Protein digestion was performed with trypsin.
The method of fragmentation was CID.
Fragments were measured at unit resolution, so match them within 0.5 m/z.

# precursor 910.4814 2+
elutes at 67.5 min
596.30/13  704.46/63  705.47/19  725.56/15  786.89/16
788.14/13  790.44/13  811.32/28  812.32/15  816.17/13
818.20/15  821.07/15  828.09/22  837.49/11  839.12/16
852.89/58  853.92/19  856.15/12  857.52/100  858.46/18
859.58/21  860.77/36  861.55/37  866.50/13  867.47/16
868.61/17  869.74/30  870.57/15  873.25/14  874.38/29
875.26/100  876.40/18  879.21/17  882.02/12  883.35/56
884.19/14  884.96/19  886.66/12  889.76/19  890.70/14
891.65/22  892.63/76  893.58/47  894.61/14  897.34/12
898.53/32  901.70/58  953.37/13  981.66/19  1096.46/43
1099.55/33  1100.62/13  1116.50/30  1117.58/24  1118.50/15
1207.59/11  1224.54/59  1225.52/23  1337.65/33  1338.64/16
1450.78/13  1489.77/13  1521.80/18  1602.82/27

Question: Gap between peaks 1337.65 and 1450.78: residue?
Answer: The peaks are 113.13 apart, matching leucine or isoleucine (L/I) with residue mass 113.08.

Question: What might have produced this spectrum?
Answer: {"QAVALLQDNYPEFIAK": 0.98}

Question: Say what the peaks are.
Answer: y6 = 704.46, y7 = 867.47, y9 = 1096.46, y10 = 1224.54, y11 = 1337.65, y12 = 1450.78, y13 = 1521.80, b6 = 596.30, b9 = 953.37, b10 = 1116.50, b13 = 1489.77, b14 = 1602.82, b10-NH3 = 1099.55, precursor-H2O^2 = 901.70, y6 iso1 = 705.47, b10-NH3 iso1 = 1100.62, b10 iso1 = 1117.58, y10 iso1 = 1225.52, y11 iso1 = 1338.64